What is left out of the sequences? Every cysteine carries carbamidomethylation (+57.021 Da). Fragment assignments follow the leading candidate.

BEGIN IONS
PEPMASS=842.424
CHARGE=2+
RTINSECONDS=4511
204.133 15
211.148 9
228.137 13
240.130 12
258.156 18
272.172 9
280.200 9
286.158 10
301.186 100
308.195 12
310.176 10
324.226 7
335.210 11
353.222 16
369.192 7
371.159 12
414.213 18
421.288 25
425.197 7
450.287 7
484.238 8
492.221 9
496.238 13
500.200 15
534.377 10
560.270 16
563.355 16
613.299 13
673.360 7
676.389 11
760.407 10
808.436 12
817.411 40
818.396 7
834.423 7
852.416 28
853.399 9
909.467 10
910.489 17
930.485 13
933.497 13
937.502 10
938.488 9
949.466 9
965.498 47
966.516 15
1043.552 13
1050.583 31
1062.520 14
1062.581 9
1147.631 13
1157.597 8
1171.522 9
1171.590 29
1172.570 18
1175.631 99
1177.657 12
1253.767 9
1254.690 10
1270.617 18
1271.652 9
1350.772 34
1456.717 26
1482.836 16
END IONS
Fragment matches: 310.176 [y2 +YK], 425.197 [y3 +D], 496.238 [y4 +A], 808.436 [y7 +QLA], 909.467 [y8 +T], 1270.617 [y11 +VDF], 1456.717 [y12 +W], 228.137 [b2 +NI], 414.213 [b3 +W], 1171.590 [b10-NH3]
Best candidate: NIWVDFTQLAADYK
Probability correct: 90%
Formula: C79H114N18O23
Bonds covered: 7 of 13
Source protein: Kynurenine--oxoglutarate transaminase 1 (kyat1, A0A8C7NHD3)
Residues: 55-68
Protein's organism: Oncorhynchus mykiss

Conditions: The sample comes from Oncorhynchus mykiss. Digestion: trypsin. Which instrument? TripleTOF 5600.